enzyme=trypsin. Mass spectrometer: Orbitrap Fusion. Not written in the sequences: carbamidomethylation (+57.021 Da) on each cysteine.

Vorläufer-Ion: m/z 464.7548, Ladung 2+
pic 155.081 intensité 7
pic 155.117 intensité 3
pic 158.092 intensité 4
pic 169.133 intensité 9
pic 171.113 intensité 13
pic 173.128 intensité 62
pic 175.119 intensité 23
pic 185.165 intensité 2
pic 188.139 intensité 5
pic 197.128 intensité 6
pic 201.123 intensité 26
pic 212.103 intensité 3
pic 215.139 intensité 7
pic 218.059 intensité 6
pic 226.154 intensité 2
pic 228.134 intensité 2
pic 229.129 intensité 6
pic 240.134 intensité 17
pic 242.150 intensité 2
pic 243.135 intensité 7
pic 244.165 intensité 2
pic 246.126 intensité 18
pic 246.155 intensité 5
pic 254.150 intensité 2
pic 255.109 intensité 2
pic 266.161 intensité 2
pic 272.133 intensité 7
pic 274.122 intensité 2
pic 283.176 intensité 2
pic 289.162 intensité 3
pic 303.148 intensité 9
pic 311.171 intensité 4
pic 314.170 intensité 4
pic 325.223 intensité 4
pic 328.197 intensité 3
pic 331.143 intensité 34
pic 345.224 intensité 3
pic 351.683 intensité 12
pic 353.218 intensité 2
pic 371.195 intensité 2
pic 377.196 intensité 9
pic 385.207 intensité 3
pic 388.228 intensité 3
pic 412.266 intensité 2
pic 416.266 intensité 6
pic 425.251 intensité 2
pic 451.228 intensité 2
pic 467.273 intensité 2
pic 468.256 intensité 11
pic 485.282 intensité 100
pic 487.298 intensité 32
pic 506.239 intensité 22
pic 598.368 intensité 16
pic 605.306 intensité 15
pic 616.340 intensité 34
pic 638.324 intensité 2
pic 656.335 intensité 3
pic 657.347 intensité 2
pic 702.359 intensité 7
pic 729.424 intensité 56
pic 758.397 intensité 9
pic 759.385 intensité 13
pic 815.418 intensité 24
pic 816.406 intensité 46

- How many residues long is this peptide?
  Peptide length = 8 residues.

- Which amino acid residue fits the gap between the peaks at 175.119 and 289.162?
  The gap is 114.043, which matches asparagine (N), residue mass 114.043.

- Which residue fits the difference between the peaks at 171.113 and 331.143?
  The gap amounts to 160.030; the matching residue is cysteine (C) with carbamidomethylation at residue mass 160.031.

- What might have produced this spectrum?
  #1 LGCIPVNR | firm, 99%

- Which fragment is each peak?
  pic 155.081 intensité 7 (?)
pic 155.117 intensité 3 (?)
pic 158.092 intensité 4 (y1-NH3)
pic 169.133 intensité 9 (?)
pic 171.113 intensité 13 (b2)
pic 173.128 intensité 62 (?)
pic 175.119 intensité 23 (y1)
pic 185.165 intensité 2 (?)
pic 188.139 intensité 5 (?)
pic 197.128 intensité 6 (?)
pic 201.123 intensité 26 (?)
pic 212.103 intensité 3 (?)
pic 215.139 intensité 7 (?)
pic 218.059 intensité 6 (?)
pic 226.154 intensité 2 (?)
pic 228.134 intensité 2 (?)
pic 229.129 intensité 6 (?)
pic 240.134 intensité 17 (?)
pic 242.150 intensité 2 (?)
pic 243.135 intensité 7 (?)
pic 244.165 intensité 2 (?)
pic 246.126 intensité 18 (?)
pic 246.155 intensité 5 (?)
pic 254.150 intensité 2 (?)
pic 255.109 intensité 2 (?)
pic 266.161 intensité 2 (?)
pic 272.133 intensité 7 (y2-NH3)
pic 274.122 intensité 2 (?)
pic 283.176 intensité 2 (?)
pic 289.162 intensité 3 (y2)
pic 303.148 intensité 9 (a3)
pic 311.171 intensité 4 (int(PVN))
pic 314.170 intensité 4 (?)
pic 325.223 intensité 4 (?)
pic 328.197 intensité 3 (?)
pic 331.143 intensité 34 (b3)
pic 345.224 intensité 3 (?)
pic 351.683 intensité 12 (?)
pic 353.218 intensité 2 (?)
pic 371.195 intensité 2 (?)
pic 377.196 intensité 9 (?)
pic 385.207 intensité 3 (?)
pic 388.228 intensité 3 (y3)
pic 412.266 intensité 2 (?)
pic 416.266 intensité 6 (?)
pic 425.251 intensité 2 (?)
pic 451.228 intensité 2 (?)
pic 467.273 intensité 2 (y4-H2O)
pic 468.256 intensité 11 (y4-NH3)
pic 485.282 intensité 100 (y4)
pic 487.298 intensité 32 (?)
pic 506.239 intensité 22 (?)
pic 598.368 intensité 16 (y5)
pic 605.306 intensité 15 (?)
pic 616.340 intensité 34 (?)
pic 638.324 intensité 2 (?)
pic 656.335 intensité 3 (?)
pic 657.347 intensité 2 (?)
pic 702.359 intensité 7 (?)
pic 729.424 intensité 56 (?)
pic 758.397 intensité 9 (y6)
pic 759.385 intensité 13 (?)
pic 815.418 intensité 24 (y7)
pic 816.406 intensité 46 (?)
Further peaks fit a co-eluting peptide: TVIEAAVAR/2 at m/z 465.27, with b2 201.123, y2 246.155, y3 345.224, y5 487.298, y6 616.340, y7 729.424